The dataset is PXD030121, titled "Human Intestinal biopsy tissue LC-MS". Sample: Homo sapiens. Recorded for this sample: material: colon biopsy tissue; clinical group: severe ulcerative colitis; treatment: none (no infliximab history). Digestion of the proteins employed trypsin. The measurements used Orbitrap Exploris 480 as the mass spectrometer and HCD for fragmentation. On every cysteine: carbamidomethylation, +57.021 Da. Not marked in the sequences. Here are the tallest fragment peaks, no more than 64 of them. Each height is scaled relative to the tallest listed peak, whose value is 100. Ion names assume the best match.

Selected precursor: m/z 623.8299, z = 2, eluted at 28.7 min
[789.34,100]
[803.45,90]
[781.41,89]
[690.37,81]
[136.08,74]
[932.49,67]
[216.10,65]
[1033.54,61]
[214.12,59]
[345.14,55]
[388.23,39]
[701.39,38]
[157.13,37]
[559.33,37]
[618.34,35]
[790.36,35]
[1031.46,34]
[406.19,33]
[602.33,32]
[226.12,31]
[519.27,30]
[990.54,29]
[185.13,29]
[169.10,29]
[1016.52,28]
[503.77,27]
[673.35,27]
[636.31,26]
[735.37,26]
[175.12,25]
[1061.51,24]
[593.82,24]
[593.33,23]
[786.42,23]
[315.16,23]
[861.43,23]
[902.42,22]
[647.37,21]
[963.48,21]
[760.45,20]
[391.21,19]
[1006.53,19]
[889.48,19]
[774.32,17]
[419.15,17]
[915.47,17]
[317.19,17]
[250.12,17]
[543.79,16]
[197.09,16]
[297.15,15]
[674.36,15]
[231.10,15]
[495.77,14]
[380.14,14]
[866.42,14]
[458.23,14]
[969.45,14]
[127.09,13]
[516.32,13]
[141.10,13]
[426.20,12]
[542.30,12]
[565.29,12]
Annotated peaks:
- y1, 175.12
- y3, 317.19
- y4, 388.23
- y5, 559.33
- y6, 690.37
- y7, 803.45
- y8, 932.49
- y9, 1033.54
- b2, 214.12
- b3, 315.16
- y5-NH3, 542.30
- y6-NH3, 673.35
- y7-NH3, 786.42
- y8-NH3, 915.47
- y9-NH3, 1016.52
- y10-H2O++, 565.29
- b2-NH3, 197.09
- b3-H2O, 297.15
- b4-H2O, 426.20
- int NTE, 345.14
Best match: VNTELMK(carb)AAAR
Reliability: strong
Other candidates: none
Mods: carbamylation on K7; Molecular formula: C51H91N17O17S; Theoretical neutral mass: 1245.6500 Da; Backbone bonds with an ion: 8 of 10; Protein: Tripeptidyl-peptidase 1 (TPP1, O14773); Location: 340-350; Taxon: Homo sapiens; Precursor neutral mass: 1245.645 Da; Stretches of unproven order: V1-N2